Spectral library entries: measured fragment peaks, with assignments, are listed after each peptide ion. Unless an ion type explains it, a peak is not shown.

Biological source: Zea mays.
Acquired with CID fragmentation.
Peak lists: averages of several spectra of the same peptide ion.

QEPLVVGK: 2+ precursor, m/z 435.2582
[
peak_mz 204.131 | relInt 11 | assignment y2
peak_mz 211.139 | relInt 7 | assignment internal PL
peak_mz 230.107 | relInt 11 | assignment a2
peak_mz 240.093 | relInt 13 | assignment b2-H2O
peak_mz 241.079 | relInt 8 | assignment b2-NH3
peak_mz 258.102 | relInt 6 | assignment b2
peak_mz 303.196 | relInt 35 | assignment y3
peak_mz 306.700 | relInt 7 | assignment y6++
peak_mz 310.205 | relInt 36 | assignment internal PLV
peak_mz 337.145 | relInt 7 | assignment b3-H2O
peak_mz 338.126 | relInt 19 | assignment b3-NH3
peak_mz 402.264 | relInt 36 | assignment y4
peak_mz 409.274 | relInt 14 | assignment internal PLVV
peak_mz 426.245 | relInt 11 | assignment precursor-H2O++
peak_mz 450.228 | relInt 17 | assignment b4-H2O
peak_mz 451.216 | relInt 14 | assignment b4-NH3
peak_mz 466.293 | relInt 4 | assignment internal PLVVG
peak_mz 515.346 | relInt 27 | assignment y5
peak_mz 549.292 | relInt 33 | assignment b5-H2O
peak_mz 567.305 | relInt 3 | assignment b5
peak_mz 612.398 | relInt 100 | assignment y6
peak_mz 648.359 | relInt 8 | assignment b6-H2O
peak_mz 705.383 | relInt 3 | assignment b7-H2O
peak_mz 723.400 | relInt 6 | assignment b7
peak_mz 723.439 | relInt 6 | assignment y7-H2O
peak_mz 741.432 | relInt 5 | assignment y7
]
Confidence in the match: 99%